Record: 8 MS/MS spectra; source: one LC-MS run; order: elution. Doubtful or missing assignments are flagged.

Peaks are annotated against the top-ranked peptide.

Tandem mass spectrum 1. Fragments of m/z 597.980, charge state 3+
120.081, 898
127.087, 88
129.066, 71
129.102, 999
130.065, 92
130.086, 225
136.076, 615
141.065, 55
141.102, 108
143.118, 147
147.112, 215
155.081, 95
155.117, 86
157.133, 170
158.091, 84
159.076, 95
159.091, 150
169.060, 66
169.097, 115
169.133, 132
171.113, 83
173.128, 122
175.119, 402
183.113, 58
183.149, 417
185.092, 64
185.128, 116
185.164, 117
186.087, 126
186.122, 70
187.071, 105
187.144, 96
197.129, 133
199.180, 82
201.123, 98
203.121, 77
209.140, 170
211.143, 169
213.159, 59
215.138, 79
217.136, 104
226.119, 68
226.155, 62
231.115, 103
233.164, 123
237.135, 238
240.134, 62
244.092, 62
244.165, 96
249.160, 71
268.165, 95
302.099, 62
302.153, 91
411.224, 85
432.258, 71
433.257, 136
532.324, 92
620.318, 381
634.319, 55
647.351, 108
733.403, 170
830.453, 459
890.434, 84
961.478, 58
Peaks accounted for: 175.12: y1 | 432.26: y4 | 620.32: y6 | 733.40: y7 | 830.45: y8 | 237.14: b2 | 433.26: b4 | 532.32: b5 | 647.35: b6 | 890.43: b9 | 961.48: b10 | 158.09: y1-NH3 | 302.15: y6-NH3++ | 209.14: a2 | 226.12: int. GAP | 244.09: int. ADG | 268.17: int. PLG | 302.10: int. DAD | 411.22: int. PVVD
Ranked matches:
* HVPVVDADGAPLGMVSAR picked at isotope +1 (99%)

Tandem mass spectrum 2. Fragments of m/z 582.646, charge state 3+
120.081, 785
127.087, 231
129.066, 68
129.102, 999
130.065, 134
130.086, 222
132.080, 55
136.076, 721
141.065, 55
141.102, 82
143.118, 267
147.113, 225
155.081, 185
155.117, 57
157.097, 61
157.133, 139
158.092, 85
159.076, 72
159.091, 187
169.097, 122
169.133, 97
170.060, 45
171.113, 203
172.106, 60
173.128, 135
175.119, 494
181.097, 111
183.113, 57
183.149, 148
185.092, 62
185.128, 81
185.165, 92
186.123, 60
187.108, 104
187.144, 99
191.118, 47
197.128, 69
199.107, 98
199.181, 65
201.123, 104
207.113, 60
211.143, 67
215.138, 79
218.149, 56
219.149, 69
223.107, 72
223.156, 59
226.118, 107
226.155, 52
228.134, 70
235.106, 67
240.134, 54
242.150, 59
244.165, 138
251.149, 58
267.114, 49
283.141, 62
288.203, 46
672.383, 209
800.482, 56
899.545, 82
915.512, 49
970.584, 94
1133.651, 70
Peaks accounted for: 175.12: y1 | 288.20: y2 | 672.38: y5 | 800.48: y6 | 899.55: y7 | 970.58: y8 | 1133.65: y9 | 155.08: b2 | 283.14: b3 | 158.09: y1-NH3 | 186.12: y3-H2O++ | 127.09: a2 | 136.08: Y immonium | 159.09: W immonium
Ranked matches:
* GPQPTMYAVKPWTIR picked at isotope +1 (99%)

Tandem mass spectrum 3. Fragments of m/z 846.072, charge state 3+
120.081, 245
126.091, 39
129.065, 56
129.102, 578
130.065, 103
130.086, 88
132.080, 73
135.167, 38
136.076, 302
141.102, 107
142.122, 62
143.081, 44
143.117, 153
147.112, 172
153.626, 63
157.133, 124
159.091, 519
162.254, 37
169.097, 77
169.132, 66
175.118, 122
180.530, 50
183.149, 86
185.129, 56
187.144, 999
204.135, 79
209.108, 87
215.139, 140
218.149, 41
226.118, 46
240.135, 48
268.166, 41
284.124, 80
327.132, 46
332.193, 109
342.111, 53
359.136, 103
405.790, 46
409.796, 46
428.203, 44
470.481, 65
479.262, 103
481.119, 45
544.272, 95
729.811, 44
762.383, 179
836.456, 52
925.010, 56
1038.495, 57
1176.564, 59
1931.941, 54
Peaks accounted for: 147.11: y1 | 204.14: y2 | 332.19: y3 | 479.26: y4 | 240.14: y4++ | 762.38: y7 | 215.14: b2 | 129.10: y1-H2O | 130.09: y1-NH3 | 187.14: a2 | 141.10: int. PA-CO | 169.10: int. PA | 284.12: int. PAD | 327.13: int. YY | 359.14: int. WGD | 120.08: F immonium | 136.08: Y immonium | 159.09: W immonium
Ranked matches:
* TIWGDPDRYQKSYYPADFQGK picked at isotope +1 (90%)

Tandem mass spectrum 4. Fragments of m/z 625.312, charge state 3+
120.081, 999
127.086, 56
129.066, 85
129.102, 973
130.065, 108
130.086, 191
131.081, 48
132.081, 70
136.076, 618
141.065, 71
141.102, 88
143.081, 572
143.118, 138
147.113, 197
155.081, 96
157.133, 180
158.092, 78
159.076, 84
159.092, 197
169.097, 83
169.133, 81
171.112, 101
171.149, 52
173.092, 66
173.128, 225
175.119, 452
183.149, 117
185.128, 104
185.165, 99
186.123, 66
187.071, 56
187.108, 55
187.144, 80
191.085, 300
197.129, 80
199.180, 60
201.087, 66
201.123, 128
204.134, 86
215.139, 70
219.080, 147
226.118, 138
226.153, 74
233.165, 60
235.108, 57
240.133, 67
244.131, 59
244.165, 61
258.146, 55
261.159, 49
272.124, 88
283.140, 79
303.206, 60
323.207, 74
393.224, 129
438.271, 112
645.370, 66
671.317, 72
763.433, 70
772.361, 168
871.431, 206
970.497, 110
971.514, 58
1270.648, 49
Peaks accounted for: 175.12: y1 | 393.22: y3 | 671.32: y5 | 772.36: y6 | 871.43: y7 | 970.50: y8 | 1270.65: y11 | 219.08: b2 | 158.09: y1-NH3 | 191.09: a2 | 272.12: int. EAA | 120.08: F immonium | 136.08: Y immonium
Ranked matches:
* SMEAAIGDKVVTYDFAR picked at isotope +1 (99%)

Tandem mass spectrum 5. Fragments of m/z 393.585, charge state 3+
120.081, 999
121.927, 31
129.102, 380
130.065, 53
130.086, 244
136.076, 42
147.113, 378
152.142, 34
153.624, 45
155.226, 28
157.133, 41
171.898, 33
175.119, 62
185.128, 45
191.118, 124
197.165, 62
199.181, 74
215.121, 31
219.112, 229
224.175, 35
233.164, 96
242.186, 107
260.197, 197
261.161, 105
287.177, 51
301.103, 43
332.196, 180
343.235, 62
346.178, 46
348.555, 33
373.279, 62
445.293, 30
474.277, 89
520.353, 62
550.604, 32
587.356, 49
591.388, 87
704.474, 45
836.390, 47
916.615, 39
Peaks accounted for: 147.11: y1 | 260.20: y2 | 373.28: y3 | 520.35: y4 | 591.39: y5 | 704.47: y6 | 242.19: b2 | 343.24: b3 | 474.28: b4 | 587.36: b5 | 129.10: y1-H2O | 130.09: y1-NH3 | 224.18: b2-H2O | 157.13: int. LA-CO | 185.13: int. LA | 191.12: int. AF-CO | 219.11: int. AF | 233.16: int. FI-CO | 261.16: int. FI | 332.20: int. LAF | 346.18: int. LTM | 120.08: F immonium
Ranked matches:
* KLTMLAFIIK picked at isotope +1 (50%)
* KLTMLAFLIK picked at isotope +1 (50%)
The sequence fits with Ile and with Leu.

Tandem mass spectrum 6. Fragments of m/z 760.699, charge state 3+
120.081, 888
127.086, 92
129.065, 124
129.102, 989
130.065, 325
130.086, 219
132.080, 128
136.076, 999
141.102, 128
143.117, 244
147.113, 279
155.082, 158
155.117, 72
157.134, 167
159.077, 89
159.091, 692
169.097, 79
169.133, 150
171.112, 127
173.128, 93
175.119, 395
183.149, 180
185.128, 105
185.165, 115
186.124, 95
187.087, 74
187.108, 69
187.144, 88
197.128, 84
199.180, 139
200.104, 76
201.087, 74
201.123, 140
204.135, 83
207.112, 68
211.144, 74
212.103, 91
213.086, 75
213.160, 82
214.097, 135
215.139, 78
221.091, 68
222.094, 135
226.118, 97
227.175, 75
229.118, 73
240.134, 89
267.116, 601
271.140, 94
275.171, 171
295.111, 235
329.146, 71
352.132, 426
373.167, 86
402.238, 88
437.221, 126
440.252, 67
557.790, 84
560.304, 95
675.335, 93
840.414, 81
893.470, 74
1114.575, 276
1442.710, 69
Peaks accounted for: 147.11: y1 | 275.17: y3 | 560.30: y6 | 675.34: y7 | 1114.58: y11 | 557.79: y11++ | 1442.71: y15 | 295.11: b2 | 352.13: b3 | 129.10: y1-H2O | 130.09: y1-NH3 | 201.12: y2-NH3 | 373.17: y4-NH3 | 187.09: y4-NH3++ | 267.12: a2 | 200.10: int. AGA | 329.15: int. AGAE | 440.25: int. PDVK | 136.08: Y immonium | 159.09: W immonium
Ranked matches:
* MYGIWWAGAEPDVKDVADGAK picked at isotope +1 (90%)

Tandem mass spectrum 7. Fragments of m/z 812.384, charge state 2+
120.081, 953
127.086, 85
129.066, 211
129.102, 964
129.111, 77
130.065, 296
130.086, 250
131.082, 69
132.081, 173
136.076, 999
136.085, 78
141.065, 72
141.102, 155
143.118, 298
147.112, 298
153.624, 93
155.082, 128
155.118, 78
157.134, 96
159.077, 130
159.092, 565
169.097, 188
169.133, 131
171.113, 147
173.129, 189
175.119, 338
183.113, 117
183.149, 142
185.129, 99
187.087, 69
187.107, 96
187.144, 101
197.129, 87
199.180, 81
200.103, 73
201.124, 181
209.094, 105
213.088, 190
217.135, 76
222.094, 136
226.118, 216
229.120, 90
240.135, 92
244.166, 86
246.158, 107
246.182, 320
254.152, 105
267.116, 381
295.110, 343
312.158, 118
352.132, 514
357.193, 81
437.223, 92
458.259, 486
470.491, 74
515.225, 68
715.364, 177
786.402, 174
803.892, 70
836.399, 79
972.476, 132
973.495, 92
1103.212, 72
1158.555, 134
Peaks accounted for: 147.11: y1 | 246.18: y2 | 458.26: y4 | 715.36: y7 | 786.40: y8 | 972.48: y9 | 1158.56: y10 | 295.11: b2 | 352.13: b3 | 129.10: y1-H2O | 130.09: y1-NH3 | 267.12: a2 | 200.10: int. AGA | 312.16: int. PDV | 357.19: int. GIW | 136.08: Y immonium | 159.09: W immonium
Ranked matches:
* MYGIWWAGAEPDVK picked at isotope +1 (99%)

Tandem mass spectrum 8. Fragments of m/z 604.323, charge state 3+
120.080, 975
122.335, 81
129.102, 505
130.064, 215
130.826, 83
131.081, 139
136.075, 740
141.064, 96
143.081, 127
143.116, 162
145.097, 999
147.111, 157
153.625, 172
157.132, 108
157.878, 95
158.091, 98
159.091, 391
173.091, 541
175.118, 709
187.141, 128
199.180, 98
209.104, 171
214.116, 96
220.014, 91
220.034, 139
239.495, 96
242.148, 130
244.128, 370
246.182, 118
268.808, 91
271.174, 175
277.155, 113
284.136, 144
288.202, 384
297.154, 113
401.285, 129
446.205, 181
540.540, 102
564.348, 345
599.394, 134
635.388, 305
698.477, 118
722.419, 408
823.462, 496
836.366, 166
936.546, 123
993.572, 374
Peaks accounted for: 175.12: y1 | 288.20: y2 | 401.29: y3 | 564.35: y4 | 635.39: y5 | 173.09: b2 | 244.13: b3 | 446.21: b5 | 158.09: y1-NH3 | 271.17: y2-NH3 | 297.15: b4-H2O | 145.10: a2 | 143.08: int. AA | 214.12: int. AAA | 242.15: int. LQ | 277.16: int. YL | 136.08: Y immonium
Ranked matches:
* TAAAMM[Oxidation]LQGLTAAYLLR (70%)
* TAAAM[Oxidation]MLQGLTAAYLLR (30%)
Too few site-determining ions to place the modification firmly.

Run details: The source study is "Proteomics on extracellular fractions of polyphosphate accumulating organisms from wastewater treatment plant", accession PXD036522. Conditions of this sample: organism: polyphosphate accumulating organism enrichment (Ca. Accumulibacter, Dechloromonas); material: extracellular polymeric substances of enrichment biomass; treatment: 13C-acetate labelling; medium: mineral medium with acetate and yeast extract; setting: anaerobic-aerobic sequencing batch reactor, end of aerobic phase; extract: alkaline EPS extraction (0.1 M NaOH, 80 °C). The digestion used trypsin. Which instrument and fragmentation? Q Exactive and HCD.